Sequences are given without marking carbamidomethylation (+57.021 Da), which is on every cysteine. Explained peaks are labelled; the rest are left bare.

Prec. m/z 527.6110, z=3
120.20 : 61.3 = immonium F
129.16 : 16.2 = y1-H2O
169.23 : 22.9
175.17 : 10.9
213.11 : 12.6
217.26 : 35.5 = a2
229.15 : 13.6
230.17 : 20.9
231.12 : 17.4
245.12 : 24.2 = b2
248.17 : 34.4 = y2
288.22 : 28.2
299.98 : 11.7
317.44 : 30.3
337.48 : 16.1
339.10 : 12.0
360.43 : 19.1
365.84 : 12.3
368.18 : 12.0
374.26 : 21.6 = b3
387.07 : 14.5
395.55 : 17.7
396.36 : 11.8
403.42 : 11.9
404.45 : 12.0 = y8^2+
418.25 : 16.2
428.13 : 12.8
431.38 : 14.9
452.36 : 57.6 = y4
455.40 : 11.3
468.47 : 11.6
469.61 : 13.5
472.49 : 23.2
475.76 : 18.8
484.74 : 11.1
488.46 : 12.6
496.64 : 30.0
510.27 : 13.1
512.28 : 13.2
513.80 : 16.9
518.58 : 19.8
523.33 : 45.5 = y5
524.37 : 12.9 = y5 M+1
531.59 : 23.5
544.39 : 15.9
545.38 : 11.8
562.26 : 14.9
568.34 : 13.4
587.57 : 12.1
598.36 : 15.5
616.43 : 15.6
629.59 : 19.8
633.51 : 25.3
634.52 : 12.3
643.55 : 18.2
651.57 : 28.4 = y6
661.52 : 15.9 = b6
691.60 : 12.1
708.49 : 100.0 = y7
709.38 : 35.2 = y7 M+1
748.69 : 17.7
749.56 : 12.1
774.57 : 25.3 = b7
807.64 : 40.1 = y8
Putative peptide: IMEVMGLVGQAGFTK, 0.99
PTMs: none; Molecular formula: C70H117N17O20S2; Monoisotopic mass: 1579.8102 Da; Explained intensity: 42%; Backbone bonds with an ion: 9 of 14; Measured neutral mass: 1579.811 Da; Residues whose order the peaks leave open: I1-M2, V4-G6, G12-F13, T14-K15

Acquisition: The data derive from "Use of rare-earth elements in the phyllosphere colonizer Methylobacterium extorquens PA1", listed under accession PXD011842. The sample material stems from Methylorubrum extorquens PA1. Cells lysed in 8 M urea by sonication, reduced with TCEP, alkylated with iodoacetamide, trypsin-digested, C18-desalted; nanoLC on a 50 cm EASY-Spray C18 column, Orbitrap Fusion DDA top-speed with HCD and ion-trap MS2. Recorded for this sample: strain: PA1; material: bacterial cells. Proteins were cut into peptides with trypsin. MS instrument: Orbitrap Fusion | fragmentation: HCD. Expect fragment mass errors of up to 0.5 m/z.